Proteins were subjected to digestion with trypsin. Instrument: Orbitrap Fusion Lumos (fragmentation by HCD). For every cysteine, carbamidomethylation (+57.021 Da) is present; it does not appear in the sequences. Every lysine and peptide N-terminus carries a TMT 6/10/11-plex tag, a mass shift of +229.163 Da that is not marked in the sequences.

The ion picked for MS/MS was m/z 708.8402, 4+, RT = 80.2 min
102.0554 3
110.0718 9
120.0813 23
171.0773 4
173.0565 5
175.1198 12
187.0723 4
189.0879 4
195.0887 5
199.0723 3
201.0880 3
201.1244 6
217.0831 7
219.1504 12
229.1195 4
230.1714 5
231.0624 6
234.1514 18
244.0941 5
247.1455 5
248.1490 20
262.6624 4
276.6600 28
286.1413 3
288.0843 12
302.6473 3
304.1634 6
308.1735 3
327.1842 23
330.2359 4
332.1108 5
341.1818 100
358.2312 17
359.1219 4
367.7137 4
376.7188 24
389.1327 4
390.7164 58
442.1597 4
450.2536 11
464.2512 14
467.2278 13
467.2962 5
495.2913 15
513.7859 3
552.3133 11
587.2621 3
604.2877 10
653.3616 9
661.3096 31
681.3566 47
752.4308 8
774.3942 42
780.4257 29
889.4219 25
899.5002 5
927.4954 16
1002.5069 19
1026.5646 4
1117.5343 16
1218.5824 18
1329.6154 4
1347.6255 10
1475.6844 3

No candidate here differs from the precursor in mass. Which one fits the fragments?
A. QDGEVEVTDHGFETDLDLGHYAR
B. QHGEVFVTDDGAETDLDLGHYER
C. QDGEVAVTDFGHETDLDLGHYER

Option B.

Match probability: 99%
Peak assignments:
- 102.0554: imm. E
- 110.0718: imm. H
- 120.0813: imm. F
- 173.0565: DG internal
- 175.1198: y1
- 187.0723: GE internal
- 189.0879: TD-CO internal
- 195.0887: HG internal
- 199.0723: TD-H2O internal
- 201.0880: AE internal
- 201.1244: VT internal
- 217.0831: TD internal
- 219.1504: VF-CO internal
- 229.1195: EV internal
- 230.1714: intact tag
- 231.0624: DD internal
- 244.0941: DGA internal
- 247.1455: VF internal
- 248.1490: b2^2
- 276.6600: b3^2
- 286.1413: GEV internal
- 288.0843: DDG internal
- 302.6473: y4^2
- 304.1634: y2
- 308.1735: LGH internal
- 330.2359: a1
- 332.1108: TDD internal
- 341.1818: b4^2
- 358.2312: b1
- 359.1219: DDGA internal
- 389.1327: TDDG internal
- 390.7164: b5^2
- 464.2512: b6^2
- 467.2278: y3
- 467.2962: a2
- 495.2913: b2
- 513.7859: b7^2
- 552.3133: b3
- 587.2621: y4-NH3
- 604.2877: y4
- 653.3616: a4
- 661.3096: y5
- 681.3566: b4
- 752.4308: a5
- 774.3942: y6
- 780.4257: b5
- 889.4219: y7
- 899.5002: a6
- 927.4954: b6
- 1002.5069: y8
- 1026.5646: b7
- 1117.5343: y9
- 1218.5824: y10
- 1329.6154: b22^2
- 1347.6255: y11
- 1475.6844: y13